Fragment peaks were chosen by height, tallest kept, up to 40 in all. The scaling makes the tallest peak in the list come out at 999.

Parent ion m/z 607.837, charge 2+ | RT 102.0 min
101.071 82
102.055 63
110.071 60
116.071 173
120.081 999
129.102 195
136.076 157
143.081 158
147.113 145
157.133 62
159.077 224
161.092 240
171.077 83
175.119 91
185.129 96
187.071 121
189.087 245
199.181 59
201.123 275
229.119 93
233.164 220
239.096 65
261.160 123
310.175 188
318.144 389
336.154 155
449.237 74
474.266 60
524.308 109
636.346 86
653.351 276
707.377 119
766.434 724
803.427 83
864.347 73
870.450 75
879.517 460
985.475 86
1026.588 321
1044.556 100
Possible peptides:
1) STFLIETLYK (99%)
Modified residues: none
Monoisotopic mass: 1213.6594 Da
Backbone bonds with an ion: 7 of 9
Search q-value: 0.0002
What each peak is: Imm-E (102.055); Imm-F (120.081); y1-H2O (129.102); Imm-Y (136.076); y1 (147.113); a2 (161.092); b2-H2O (171.077); b2 (189.087); int(FL-CO) (233.164); int(FL) (261.160); y2 (310.175); b3-H2O (318.144); b3 (336.154); b4 (449.237); y4 (524.308); y5 (653.351); y6 (766.434); y7 (879.517); y8 (1026.588)

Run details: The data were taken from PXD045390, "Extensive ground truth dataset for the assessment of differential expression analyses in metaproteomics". The digest was prepared with trypsin. Instrument and fragmentation method: Orbitrap Exploris 480, HCD.